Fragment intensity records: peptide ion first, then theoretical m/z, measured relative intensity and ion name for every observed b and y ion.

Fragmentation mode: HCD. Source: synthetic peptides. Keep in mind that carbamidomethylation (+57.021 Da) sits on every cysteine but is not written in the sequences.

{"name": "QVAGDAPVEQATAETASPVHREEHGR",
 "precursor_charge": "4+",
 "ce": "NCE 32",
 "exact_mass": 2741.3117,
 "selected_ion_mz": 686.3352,
 "Mz": [175.119,228.134,299.171,369.199,392.196,459.232,460.726,471.220,498.242,542.257,558.786,559.608,583.287,602.302,637.821,639.310,688.345,734.361,738.378,752.866,758.040,788.385,838.909,867.421,874.427,920.445,938.456,995.479,1002.978,1052.512,1066.516,1101.038],
 "abundance": [0.040,0.111,0.044,0.083,0.019,0.012,0.016,0.032,0.086,0.270,0.154,0.014,0.015,0.179,0.240,0.057,0.625,0.215,0.183,0.686,0.050,0.725,1.000,0.082,0.501,0.013,0.251,0.056,0.222,0.063,0.019,0.087],
 "ann": ["y1","b2","b3","y3","y6++","y12+++","y7++","b5","y4","b6","y9++","y15+++","y16+++","y10++","y11++","b7","y12++","y20+++","b8","y13++","y21+++","y14++","y15++","b9","y16++","y7","y17++","b10","y18++","y19++","b11","y20++"]}

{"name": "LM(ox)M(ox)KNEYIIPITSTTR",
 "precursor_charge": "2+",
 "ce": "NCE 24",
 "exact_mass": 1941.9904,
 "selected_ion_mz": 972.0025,
 "Mz": [175.119,261.127,276.167,377.214,408.162,464.246,536.257,565.294,650.300,678.378,768.425,775.431,779.343,841.943,888.515,915.460,942.406,1001.599,1055.490,1164.662,1168.574,1293.705,1378.711,1407.748,1535.843,1682.878],
 "abundance": [0.022,0.049,0.012,0.015,0.060,0.047,0.074,0.086,0.050,0.019,0.039,1.000,0.097,0.174,0.291,0.050,0.089,0.166,0.136,0.166,0.346,0.119,0.025,0.194,0.036,0.021],
 "ann": ["y1","b2","y2","y3","b3","y4","b4","y5","b5","y6","y13++","y7","b6","y14++","y8","y15++","b7","y9","b8","y10","b9","y11","b11","y12","y13","y14"]}

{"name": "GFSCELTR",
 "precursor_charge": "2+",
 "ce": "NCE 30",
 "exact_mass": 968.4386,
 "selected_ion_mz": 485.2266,
 "Mz": [175.119,205.097,276.167,292.129,339.666,383.182,389.251,456.716,518.293,678.324,765.356],
 "abundance": [0.117,0.223,0.122,0.037,0.068,0.055,0.181,0.009,0.353,0.352,1.000],
 "ann": ["y1","b2","y2","b3","y5++","y6++","y3","y7++","y4","y5","y6"]}

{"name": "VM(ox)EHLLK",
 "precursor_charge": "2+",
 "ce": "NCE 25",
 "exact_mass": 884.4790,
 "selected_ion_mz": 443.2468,
 "Mz": [147.113,260.197,373.281,393.713,626.297,639.382,739.381,786.418],
 "abundance": [1.000,0.332,0.078,0.429,0.399,0.644,0.360,0.357],
 "ann": ["y1","y2","y3","y6++","b5","y5","b6","y6"]}

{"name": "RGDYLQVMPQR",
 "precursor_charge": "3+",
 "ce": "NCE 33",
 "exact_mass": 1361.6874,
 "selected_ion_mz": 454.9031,
 "Mz": [175.119,200.619,214.130,266.139,303.178,329.157,367.185,400.230,492.220,531.271,605.304,630.339,733.363,758.398,832.431],
 "abundance": [0.363,0.101,0.009,0.024,0.013,0.436,0.019,1.000,0.864,0.581,0.511,0.507,0.475,0.127,0.127],
 "ann": ["y1","y3++","b2","y4++","y2","b3","b6++","y3","b4","y4","b5","y5","b6","y6","b7"]}

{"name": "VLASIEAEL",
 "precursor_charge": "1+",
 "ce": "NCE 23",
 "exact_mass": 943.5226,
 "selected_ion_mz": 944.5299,
 "Mz": [213.160,261.145,284.197,332.182,371.229,461.224,484.313,574.308,613.356,661.340,684.393,732.377,813.435,845.461],
 "abundance": [0.046,0.026,0.079,0.044,0.231,0.139,0.322,0.145,0.626,0.136,0.758,0.167,1.000,0.012],
 "ann": ["b2","y2","b3","y3","b4","y4","b5","y5","b6","y6","b7","y7","b8","y8"]}

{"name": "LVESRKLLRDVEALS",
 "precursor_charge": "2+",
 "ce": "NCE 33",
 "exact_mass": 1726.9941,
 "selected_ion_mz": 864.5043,
 "Mz": [106.050,213.160,342.202,548.353,585.336,605.867,650.391,655.401,693.907,719.922,755.441,811.983,902.494,1015.578,1143.673],
 "abundance": [0.049,0.145,0.052,0.177,0.195,1.000,0.101,0.052,0.906,0.483,0.282,0.546,0.062,0.102,0.183],
 "ann": ["y1","b2","b3","b9++","b5","b10++","y11++","b11++","y12++","b12++","b13++","b14++","y8","y9","y10"]}

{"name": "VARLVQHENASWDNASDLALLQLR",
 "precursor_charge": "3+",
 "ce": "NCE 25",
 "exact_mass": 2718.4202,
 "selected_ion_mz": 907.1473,
 "Mz": [175.119,288.203,327.214,402.746,416.262,440.298,467.267,524.288,529.346,539.366,559.807,603.323,642.430,667.425,696.363,713.467,753.876,757.902,801.418,804.484,810.898,826.551,846.416,889.932,933.526,941.578,947.446,958.479,1003.988,1027.009,1028.610,1039.506,1047.569,1091.038,1096.048,1099.647,1118.607,1152.590,1205.639,1213.690,1216.620,1273.161,1328.717,1514.796,1601.828,1672.865,1786.908],
 "abundance": [0.152,0.145,0.054,0.108,0.358,0.033,0.312,0.601,0.389,0.237,0.794,0.725,0.413,0.294,0.223,0.512,0.963,0.047,0.028,0.209,0.651,0.370,1.000,0.235,0.096,0.410,0.687,0.047,0.341,0.136,0.853,0.354,0.064,0.035,0.175,0.294,0.085,0.110,0.097,0.432,0.071,0.041,0.415,0.153,0.150,0.034,0.044],
 "ann": ["y1","y2","b3","b7++","y3","b4","b8++","b9++","y4","b5","b10++","b11++","y5","b6","b12++","y6","b13++","y13++","y14++","b7","b14++","y7","b15++","b16++","b8","y8","b17++","y17++","b18++","y18++","y9","b19++","b9","y19++","b20++","y10","b10","b21++","b11","y11","b22++","b23++","y12","y13","y14","y15","y16"]}

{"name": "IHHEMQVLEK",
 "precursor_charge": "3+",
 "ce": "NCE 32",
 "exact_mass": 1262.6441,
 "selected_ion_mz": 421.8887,
 "Mz": [147.113,194.608,251.150,259.130,276.155,324.650,388.209,388.679,389.239,438.213,488.308,507.258,517.252,575.787,616.366,648.292,747.407,776.351,875.419,876.450,1013.508],
 "abundance": [1.000,0.053,0.428,0.244,0.783,0.169,0.702,0.556,0.786,0.128,0.628,0.382,0.785,0.423,0.169,0.425,0.125,0.419,0.245,0.305,0.111],
 "ann": ["y1","b3++","b2","b4++","y2","b5++","b3","b6++","y3","b7++","y4","y8++","b4","y9++","y5","b5","y6","b6","b7","y7","y8"]}

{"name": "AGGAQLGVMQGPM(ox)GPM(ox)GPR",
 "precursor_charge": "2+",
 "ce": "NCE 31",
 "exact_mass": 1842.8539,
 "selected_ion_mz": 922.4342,
 "Mz": [129.066,175.119,186.087,257.124,272.172,329.193,385.183,498.267,555.289,573.281,630.303,654.357,730.346,785.397,794.376,858.405,874.391,913.456,931.412,970.477,1059.471,1190.511,1289.580,1346.601,1459.685],
 "abundance": [0.092,0.071,0.342,0.698,0.144,0.249,0.532,0.373,0.264,0.165,0.282,0.348,0.056,0.156,0.027,0.054,0.343,0.180,1.000,0.069,0.469,0.720,0.157,0.756,0.184],
 "ann": ["b2","y1","b3","b4","y2","y3","b5","b6","b7","y5","y6","b8","y14++","b9","y15++","y17++","y8","b10","y9","b11","y10","y11","y12","y13","y14"]}

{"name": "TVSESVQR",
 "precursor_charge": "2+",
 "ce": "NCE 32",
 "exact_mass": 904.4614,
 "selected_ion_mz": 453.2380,
 "Mz": [175.119,201.123,288.155,303.178,353.180,402.246,489.278,618.321,705.353,804.421],
 "abundance": [0.057,0.158,0.012,0.022,0.003,0.022,0.170,0.071,1.000,0.018],
 "ann": ["y1","b2","b3","y2","y6++","y3","y4","y5","y6","y7"]}

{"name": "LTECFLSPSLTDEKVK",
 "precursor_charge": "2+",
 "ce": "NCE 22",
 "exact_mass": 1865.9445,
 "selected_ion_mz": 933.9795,
 "Mz": [147.113,246.181,374.276,503.319,504.212,618.346,651.281,719.393,762.392,764.365,826.914,851.397,860.927,877.438,919.509,1016.562,1103.594,1216.678,1363.747,1720.846],
 "abundance": [0.050,0.042,0.044,0.117,0.094,0.038,0.201,0.113,0.191,0.304,0.261,0.236,0.104,0.144,0.038,1.000,0.799,0.262,0.111,0.036],
 "ann": ["y1","y2","y3","y4","b4","y5","b5","y6","y13++","b6","y14++","b7","b15++","y15++","y8","y9","y10","y11","y12","b15"]}